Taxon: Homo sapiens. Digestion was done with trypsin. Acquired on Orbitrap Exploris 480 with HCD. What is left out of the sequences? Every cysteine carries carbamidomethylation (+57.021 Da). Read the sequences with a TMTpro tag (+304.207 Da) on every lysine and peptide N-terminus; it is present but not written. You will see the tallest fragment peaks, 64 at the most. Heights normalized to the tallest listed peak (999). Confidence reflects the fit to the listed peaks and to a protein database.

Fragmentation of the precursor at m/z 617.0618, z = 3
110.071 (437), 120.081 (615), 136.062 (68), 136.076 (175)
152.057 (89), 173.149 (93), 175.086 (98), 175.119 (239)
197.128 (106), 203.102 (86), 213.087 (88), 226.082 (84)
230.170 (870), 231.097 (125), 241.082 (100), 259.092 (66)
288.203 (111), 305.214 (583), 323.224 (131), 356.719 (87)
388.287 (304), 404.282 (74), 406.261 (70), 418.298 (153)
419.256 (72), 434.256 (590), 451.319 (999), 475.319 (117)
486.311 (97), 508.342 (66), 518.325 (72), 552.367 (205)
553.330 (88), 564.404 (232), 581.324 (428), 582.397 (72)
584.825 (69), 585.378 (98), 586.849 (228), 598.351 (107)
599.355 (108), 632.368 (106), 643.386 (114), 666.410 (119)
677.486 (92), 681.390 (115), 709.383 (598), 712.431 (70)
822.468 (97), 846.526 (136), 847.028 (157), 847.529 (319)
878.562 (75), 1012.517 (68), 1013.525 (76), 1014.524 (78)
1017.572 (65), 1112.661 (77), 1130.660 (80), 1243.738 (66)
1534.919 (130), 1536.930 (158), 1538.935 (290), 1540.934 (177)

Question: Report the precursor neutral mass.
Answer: (m/z − 1.00728) × 3 = 1848.164 Da.

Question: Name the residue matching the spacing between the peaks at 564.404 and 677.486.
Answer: It works out to 113.082, which fits leucine or isoleucine (L/I) (residue mass 113.084).

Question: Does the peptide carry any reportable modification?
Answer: No, there is none to report.

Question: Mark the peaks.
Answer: 136.08 immonium Y | 305.21 tag ion | 451.32 y1 | 486.31 b3 2+ | 564.40 y2 | 586.85 b5 2+ | 643.39 b6 2+ | 677.49 y3 | 878.56 y5 | 1112.66 y7

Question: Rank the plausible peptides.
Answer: KYASNLLK
Match confidence: 99%

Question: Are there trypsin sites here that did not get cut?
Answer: 1: after K1.

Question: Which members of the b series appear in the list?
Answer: b3, b5 and b6.

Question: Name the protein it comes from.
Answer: Segment polarity protein dishevelled homolog DVL-3 (DVL3, Q92997), residues 466 to 473.

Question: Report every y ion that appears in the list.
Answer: y1, y2, y3, y5 and y7.